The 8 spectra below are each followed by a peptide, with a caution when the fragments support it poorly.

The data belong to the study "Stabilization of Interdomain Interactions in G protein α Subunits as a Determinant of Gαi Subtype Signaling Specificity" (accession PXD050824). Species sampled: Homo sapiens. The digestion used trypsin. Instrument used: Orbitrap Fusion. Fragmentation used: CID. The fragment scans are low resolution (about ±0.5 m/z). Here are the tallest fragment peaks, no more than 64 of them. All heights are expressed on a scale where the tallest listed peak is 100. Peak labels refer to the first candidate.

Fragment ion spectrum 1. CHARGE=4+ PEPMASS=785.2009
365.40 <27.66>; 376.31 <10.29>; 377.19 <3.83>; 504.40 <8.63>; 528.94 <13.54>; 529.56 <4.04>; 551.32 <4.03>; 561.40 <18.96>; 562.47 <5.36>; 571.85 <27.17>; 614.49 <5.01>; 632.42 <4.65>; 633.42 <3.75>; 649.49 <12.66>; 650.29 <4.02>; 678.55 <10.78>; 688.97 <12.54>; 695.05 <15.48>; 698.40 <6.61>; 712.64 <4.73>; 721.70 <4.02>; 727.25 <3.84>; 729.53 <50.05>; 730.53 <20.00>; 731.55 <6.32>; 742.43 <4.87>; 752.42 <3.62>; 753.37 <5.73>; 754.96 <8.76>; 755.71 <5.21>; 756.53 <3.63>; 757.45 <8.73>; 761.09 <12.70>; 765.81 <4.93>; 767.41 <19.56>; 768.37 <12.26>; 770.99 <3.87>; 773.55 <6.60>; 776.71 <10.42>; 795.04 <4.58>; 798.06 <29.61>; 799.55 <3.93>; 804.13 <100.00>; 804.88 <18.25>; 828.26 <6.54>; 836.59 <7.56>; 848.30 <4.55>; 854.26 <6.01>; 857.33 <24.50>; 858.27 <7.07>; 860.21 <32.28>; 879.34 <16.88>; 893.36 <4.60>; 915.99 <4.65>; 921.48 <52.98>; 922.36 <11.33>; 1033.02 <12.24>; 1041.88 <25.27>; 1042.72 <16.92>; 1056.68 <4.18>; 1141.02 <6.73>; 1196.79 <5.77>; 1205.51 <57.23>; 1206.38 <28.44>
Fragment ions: {"376.31": "y1 +K[+229.1629]", "504.40": "y2 +Q", "561.40": "y3 +G", "632.42": "y4 +A", "729.53": "y5 +P", "365.40": "y5²⁺", "1056.68": "y8 +PTE", "528.94": "y8²⁺", "649.49": "y11²⁺ +PGS", "770.99": "y14²⁺ +N[+0.9840]GA", "799.55": "b8²⁺", "857.33": "b9²⁺ +N[+0.9840]", "1041.88": "b14²⁺", "695.05": "b14³⁺", "761.09": "b16³⁺ +PT", "1205.51": "b17²⁺ +E", "804.13": "b17³⁺", "860.21": "b19³⁺ +PA", "921.48": "b11²⁺ or b21³⁺", "562.47": "y3 13C", "730.53": "y5 13C"}
Candidate sequences:
  [+229.1629]-K[+229.1629]NQK[+229.1629]PSQVN[+0.9840]GAPGSPTEPAGQK[+229.1629] (prob. 0.95)
Mass error: +3.0 ppm | Stretches of unproven order: K1-V8, G10-A11, P12-S14, P15-T16

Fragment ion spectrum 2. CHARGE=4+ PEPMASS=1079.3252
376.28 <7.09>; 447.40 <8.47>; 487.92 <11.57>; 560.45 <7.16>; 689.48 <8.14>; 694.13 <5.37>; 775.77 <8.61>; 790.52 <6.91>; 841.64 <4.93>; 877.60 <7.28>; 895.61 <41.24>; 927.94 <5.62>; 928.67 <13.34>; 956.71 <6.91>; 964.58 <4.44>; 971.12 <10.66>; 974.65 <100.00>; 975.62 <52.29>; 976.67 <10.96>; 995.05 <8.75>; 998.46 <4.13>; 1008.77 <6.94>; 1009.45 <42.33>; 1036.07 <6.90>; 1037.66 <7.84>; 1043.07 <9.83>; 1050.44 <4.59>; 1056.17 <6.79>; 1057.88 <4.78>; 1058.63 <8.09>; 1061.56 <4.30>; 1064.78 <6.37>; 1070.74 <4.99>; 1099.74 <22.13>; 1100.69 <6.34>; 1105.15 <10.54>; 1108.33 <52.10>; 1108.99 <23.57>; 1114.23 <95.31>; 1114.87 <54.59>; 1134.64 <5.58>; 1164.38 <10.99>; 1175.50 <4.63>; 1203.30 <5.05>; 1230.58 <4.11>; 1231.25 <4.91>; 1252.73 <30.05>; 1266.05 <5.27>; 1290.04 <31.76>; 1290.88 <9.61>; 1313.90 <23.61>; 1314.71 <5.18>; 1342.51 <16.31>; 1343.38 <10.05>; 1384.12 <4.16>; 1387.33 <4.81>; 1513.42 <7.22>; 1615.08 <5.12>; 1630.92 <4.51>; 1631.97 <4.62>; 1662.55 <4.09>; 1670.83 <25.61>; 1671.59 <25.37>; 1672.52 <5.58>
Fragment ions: {"376.28": "y1 +K[+229.1629]", "447.40": "y2 +A", "560.45": "y3 +L", "689.48": "y4 +E", "790.52": "y5 +T", "877.60": "y6 +S", "974.65": "y7 +P", "487.92": "y7²⁺", "1630.92": "y13", "995.05": "y14²⁺ +K[+229.1629]", "1058.63": "y15²⁺ +Q", "841.64": "b5", "775.77": "b11²⁺", "928.67": "b14²⁺ +SFA", "1036.07": "b16²⁺ +SQ", "1164.38": "b18²⁺ +QQ", "1342.51": "b19²⁺ +K[+229.1629]", "895.61": "b19³⁺", "1513.42": "b22²⁺ +PED", "1009.45": "b22³⁺", "1043.07": "b23³⁺ +T", "1670.83": "b25²⁺ +TI", "1252.73": "b29³⁺", "1313.90": "b31³⁺ +LA", "956.71": "y7-H2O", "971.12": "b21³⁺ or y22-NH3³⁺", "1290.04": "y10 or b30³⁺", "975.62": "y7 13C", "1631.97": "y13 13C"}
Candidate sequences:
  [+229.1629]-RGWVLGPN[+0.9840]NYYSFASQQQK[+229.1629]PEDTTIPSTELAK[+229.1629] (prob. 0.35)
  [+229.1629]-RGWVLGPNN[+0.9840]YYSFASQQQK[+229.1629]PEDTTIPSTELAK[+229.1629] (prob. 0.30)
  [+229.1629]-RGWVLGPNNYYSFASQ[+0.9840]QQK[+229.1629]PEDTTIPSTELAK[+229.1629] (prob. 0.10)
  [+229.1629]-RGWVLGPNNYYSFASQQQK[+229.1629]PEDTTIPSTELAK[+229.1629] with an M+1 precursor (prob. 0.05)

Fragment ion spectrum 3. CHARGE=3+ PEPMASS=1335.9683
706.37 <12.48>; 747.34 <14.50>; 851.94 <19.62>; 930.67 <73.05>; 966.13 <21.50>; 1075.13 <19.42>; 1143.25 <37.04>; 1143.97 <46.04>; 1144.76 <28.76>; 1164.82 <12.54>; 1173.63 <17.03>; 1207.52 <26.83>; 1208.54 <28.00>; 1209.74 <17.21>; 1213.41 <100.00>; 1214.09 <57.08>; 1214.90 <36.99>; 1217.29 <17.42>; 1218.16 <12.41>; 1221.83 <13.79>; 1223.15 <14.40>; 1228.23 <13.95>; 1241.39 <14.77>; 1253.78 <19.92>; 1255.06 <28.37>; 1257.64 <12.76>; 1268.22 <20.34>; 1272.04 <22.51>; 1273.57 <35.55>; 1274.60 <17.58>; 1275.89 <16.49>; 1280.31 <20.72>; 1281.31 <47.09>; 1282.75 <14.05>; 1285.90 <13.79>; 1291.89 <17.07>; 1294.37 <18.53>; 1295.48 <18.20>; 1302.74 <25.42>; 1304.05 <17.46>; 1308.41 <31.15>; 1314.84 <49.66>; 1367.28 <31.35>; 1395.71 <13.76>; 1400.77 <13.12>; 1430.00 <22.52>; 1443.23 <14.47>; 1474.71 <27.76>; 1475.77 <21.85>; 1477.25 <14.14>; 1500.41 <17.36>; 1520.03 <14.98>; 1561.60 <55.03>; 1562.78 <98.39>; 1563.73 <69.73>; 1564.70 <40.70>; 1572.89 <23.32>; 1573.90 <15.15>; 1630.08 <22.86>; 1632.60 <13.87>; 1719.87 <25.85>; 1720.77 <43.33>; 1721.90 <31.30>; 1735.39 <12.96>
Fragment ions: {"1207.52": "y11", "1474.71": "y14 +PAV", "1561.60": "y15 +S", "1143.25": "y22²⁺", "747.34": "b5", "1273.57": "b10", "1572.89": "b13 +PTT", "1719.87": "b14 +F", "1274.60": "b10 13C", "1475.77": "y14 13C", "1573.90": "b13 13C"}
Candidate sequences:
  [+229.1629]-GSPEFPAQETPTTFPEEAPTVSPAVAQSNSSEEEAR with an M+2 precursor (prob. 0.35)
  [+229.1629]-GSPEFPAQETPTTFPEEAPTVSPAVAQSN[+0.9840]SSEEEAR with an M+1 precursor (prob. 0.20)

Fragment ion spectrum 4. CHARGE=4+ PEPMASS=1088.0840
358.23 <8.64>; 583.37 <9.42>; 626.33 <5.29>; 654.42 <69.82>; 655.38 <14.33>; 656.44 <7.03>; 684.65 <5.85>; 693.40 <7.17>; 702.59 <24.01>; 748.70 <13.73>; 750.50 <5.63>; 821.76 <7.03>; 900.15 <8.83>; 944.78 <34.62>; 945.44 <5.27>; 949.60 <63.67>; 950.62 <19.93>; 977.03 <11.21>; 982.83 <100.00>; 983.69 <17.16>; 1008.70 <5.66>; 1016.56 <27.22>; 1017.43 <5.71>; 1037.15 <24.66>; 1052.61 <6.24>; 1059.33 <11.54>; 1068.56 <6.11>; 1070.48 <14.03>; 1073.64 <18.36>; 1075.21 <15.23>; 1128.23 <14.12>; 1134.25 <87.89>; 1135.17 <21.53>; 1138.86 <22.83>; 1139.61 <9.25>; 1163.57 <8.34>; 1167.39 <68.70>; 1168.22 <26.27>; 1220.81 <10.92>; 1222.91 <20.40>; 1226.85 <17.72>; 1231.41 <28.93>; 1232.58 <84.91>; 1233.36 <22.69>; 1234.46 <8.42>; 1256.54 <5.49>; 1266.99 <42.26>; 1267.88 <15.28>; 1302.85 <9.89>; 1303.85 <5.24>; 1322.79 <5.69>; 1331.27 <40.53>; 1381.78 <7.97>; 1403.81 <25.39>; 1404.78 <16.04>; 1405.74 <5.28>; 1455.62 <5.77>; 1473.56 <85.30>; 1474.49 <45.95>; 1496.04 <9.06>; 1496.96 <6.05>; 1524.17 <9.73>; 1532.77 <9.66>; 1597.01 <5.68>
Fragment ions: {"1496.04": "y10", "748.70": "y10²⁺", "1597.01": "y11 +T", "1138.86": "y18²⁺", "1167.39": "y19²⁺ +G", "1231.41": "y20²⁺ +Q", "1266.99": "y21²⁺ +A", "1473.56": "y25²⁺", "982.83": "y25³⁺", "1524.17": "y26²⁺ +T", "1016.56": "y26³⁺", "1059.33": "y27³⁺ +Q", "1134.25": "y29³⁺ +PQ", "358.23": "b1 +[+229.1629]-Q", "583.37": "b3 +PQ", "654.42": "b4 +A", "949.60": "b7 +PPT", "1302.85": "b10 +PQQ", "1403.81": "b11 +T", "702.59": "b11²⁺", "1008.70": "b17²⁺", "1037.15": "b18²⁺ +G", "626.33": "a4", "1232.58": "y32³⁺ or b22-H2O²⁺", "655.38": "b4 13C", "950.62": "b7 13C", "1303.85": "b10 13C", "1404.78": "b11 13C", "1496.96": "y10 13C"}
Candidate sequences:
  [+229.1629]-QPQAPPTPQQTPSTQAQGLPAQAQATPQHQQQLFLK[+229.1629] with an M+1 precursor (prob. 0.40)
  [+229.1629]-QPQAPPTPQQTPSTQAQGLPAQAQATPQHQQ[+0.9840]QLFLK[+229.1629] (prob. 0.10)
  [+229.1629]-QPQAPPTPQQTPSTQAQGLPAQAQATPQHQ[+0.9840]QQLFLK[+229.1629] (prob. 0.10)
  [+229.1629]-QPQAPPTPQQTPSTQAQGLPAQAQATPQHQQQ[+0.9840]LFLK[+229.1629] (prob. 0.05)

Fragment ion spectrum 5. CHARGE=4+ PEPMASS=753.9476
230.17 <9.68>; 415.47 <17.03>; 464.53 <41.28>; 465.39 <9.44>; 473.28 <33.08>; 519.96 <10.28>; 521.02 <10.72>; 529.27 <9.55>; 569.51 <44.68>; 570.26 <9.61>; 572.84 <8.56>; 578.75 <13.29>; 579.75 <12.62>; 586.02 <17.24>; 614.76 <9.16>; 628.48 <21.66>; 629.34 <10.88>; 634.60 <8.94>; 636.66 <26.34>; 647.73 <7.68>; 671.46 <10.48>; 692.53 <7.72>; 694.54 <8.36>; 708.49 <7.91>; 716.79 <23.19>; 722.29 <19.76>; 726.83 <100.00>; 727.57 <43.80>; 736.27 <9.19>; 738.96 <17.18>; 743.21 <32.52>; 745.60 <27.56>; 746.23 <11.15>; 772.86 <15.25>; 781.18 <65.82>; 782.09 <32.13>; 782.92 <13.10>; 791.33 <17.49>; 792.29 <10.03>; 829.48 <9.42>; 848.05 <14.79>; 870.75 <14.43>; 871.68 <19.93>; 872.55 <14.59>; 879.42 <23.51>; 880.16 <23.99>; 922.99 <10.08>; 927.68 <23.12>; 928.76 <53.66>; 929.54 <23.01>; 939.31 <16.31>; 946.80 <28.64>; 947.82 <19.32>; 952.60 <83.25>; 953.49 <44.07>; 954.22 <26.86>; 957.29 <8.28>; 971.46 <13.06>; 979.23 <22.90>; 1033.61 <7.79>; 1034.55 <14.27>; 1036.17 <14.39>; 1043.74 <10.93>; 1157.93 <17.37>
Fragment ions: {"473.28": "y2 +PK[+229.1629]", "927.68": "y4 +PK[+229.1629]", "464.53": "y4²⁺", "726.83": "y9²⁺", "791.33": "y10²⁺ +E", "1036.17": "y14²⁺", "829.48": "b3 +[+229.1629]-IK[+229.1629]E", "415.47": "b3²⁺", "529.27": "b5²⁺ +LN[+0.9840]", "781.18": "b9²⁺", "879.42": "b11²⁺ +PV", "928.76": "b12²⁺ +V", "1043.74": "b14²⁺ +TQ"}
Candidate sequences:
  [+229.1629]-IK[+229.1629]ELN[+0.9840]NTC[+57.0215]EPVVTQPK[+229.1629]PK[+229.1629] (prob. 0.60)
  [+229.1629]-IK[+229.1629]ELNN[+0.9840]TC[+57.0215]EPVVTQPK[+229.1629]PK[+229.1629] (prob. 0.20)
  [+229.1629]-IK[+229.1629]ELNNTC[+57.0215]EPVVTQPK[+229.1629]PK[+229.1629] with an M+1 precursor (prob. 0.15)

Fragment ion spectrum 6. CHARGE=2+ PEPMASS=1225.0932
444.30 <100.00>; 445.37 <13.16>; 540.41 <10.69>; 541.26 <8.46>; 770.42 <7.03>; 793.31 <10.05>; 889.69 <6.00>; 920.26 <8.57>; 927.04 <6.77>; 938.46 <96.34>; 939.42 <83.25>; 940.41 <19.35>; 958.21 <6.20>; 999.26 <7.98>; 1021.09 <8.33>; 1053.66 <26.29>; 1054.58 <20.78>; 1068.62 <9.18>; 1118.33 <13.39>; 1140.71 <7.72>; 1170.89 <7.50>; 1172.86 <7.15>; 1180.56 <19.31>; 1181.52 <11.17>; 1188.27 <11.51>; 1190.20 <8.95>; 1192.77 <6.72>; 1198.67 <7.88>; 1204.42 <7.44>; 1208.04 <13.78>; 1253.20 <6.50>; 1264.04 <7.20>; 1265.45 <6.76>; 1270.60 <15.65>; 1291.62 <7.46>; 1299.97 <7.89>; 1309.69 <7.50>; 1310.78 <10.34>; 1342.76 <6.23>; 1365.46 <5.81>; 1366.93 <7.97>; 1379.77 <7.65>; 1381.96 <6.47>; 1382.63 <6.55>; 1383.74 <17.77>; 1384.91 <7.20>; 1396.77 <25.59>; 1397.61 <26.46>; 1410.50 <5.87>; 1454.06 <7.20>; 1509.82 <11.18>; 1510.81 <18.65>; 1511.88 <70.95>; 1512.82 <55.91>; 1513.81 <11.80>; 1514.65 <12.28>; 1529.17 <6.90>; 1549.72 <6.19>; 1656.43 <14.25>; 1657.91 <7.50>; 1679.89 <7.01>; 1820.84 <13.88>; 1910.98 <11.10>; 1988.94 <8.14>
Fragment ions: {"540.41": "y4", "770.42": "y6 +TE", "938.46": "y8 +PA", "1180.56": "y10 +LE", "1309.69": "y11 +E", "1396.77": "y12 +S", "1509.82": "y13 +L", "444.30": "b2 +[+229.1629]-VN[+0.9840]", "793.31": "b5 +GEY", "1053.66": "b7 +FL", "1140.71": "b8 +S", "1382.63": "b10 +EL", "1511.88": "b11 +E", "1679.89": "b13 +PA", "1291.62": "y11-H2O", "1379.77": "y12-NH3", "1988.94": "y17-NH3", "445.37": "b2 13C", "1054.58": "b7 13C", "1181.52": "y10 13C", "1397.61": "y12 13C", "1512.82": "b11 13C"}
Candidate sequences:
  [+229.1629]-VN[+0.9840]GEYFLSELEPATEYMAR (prob. 0.90)
Mass error: -0.1 ppm | Stretches of unproven order: V1-N2, G3-Y5, P12-A13, T14-E15, Y16-R19

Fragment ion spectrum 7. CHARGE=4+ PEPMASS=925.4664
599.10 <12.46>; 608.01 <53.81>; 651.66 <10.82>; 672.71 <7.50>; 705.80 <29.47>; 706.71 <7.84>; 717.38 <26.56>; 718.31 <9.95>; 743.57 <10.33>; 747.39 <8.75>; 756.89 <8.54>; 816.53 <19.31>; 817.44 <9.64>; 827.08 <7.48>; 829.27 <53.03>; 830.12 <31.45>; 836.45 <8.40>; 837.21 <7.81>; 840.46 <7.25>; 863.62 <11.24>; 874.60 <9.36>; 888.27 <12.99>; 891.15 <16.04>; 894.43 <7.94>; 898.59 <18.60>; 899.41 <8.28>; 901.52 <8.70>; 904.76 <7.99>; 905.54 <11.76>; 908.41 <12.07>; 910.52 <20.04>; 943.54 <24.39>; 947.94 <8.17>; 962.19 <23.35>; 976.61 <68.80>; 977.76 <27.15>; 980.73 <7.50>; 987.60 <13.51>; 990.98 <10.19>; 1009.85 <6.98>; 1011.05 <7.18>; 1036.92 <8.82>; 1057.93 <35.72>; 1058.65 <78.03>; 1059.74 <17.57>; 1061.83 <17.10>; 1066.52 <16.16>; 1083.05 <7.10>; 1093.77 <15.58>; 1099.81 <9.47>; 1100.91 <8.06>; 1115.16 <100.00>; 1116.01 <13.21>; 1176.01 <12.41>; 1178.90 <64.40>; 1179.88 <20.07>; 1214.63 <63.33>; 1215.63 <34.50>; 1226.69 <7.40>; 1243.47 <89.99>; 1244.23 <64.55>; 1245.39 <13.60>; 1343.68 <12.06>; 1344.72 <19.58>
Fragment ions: {"717.38": "y6", "816.53": "y7 +V", "1214.63": "y11", "608.01": "y11²⁺", "1343.68": "y12 +E", "874.60": "y15²⁺ +YIQ", "1009.85": "y26³⁺", "863.62": "b13²⁺", "976.61": "b15²⁺ +II", "1057.93": "b16²⁺ +Y", "1178.90": "b18²⁺ +IQ", "1243.47": "b19²⁺ +E", "1344.72": "b10-H2O", "898.59": "y8-NH3 or b6-H2O", "987.60": "b7 or y17²⁺", "718.31": "y6 13C", "817.44": "y7 13C", "1215.63": "y11 13C"}
Candidate sequences:
  [+229.1629]-NMVVN[+0.9840]QAQSC[+57.0215]PEHIIYIQEPSDVVNSLDLR (prob. 0.35)
  [+229.1629]-N[+0.9840]MVVNQAQSC[+57.0215]PEHIIYIQEPSDVVNSLDLR (prob. 0.30)
  [+229.1629]-NMVVNQ[+0.9840]AQSC[+57.0215]PEHIIYIQEPSDVVNSLDLR (prob. 0.10)
  [+229.1629]-NMVVNQAQ[+0.9840]SC[+57.0215]PEHIIYIQEPSDVVNSLDLR (prob. 0.05)

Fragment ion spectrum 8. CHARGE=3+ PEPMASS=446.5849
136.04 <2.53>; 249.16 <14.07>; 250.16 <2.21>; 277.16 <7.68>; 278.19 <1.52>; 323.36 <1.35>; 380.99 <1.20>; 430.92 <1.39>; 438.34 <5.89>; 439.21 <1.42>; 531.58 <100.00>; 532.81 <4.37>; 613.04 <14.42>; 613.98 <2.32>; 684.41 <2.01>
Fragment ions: {"438.34": "y5²⁺", "531.58": "y6²⁺ +W", "613.04": "y7²⁺ +Y", "277.16": "b2 +LY", "249.16": "a2", "136.04": "Imm-Y"}
Candidate sequences:
  LYWDDLK[+229.1629]R (prob. 0.99)
Mass error: -1.0 ppm | Stretches of unproven order: D4-R8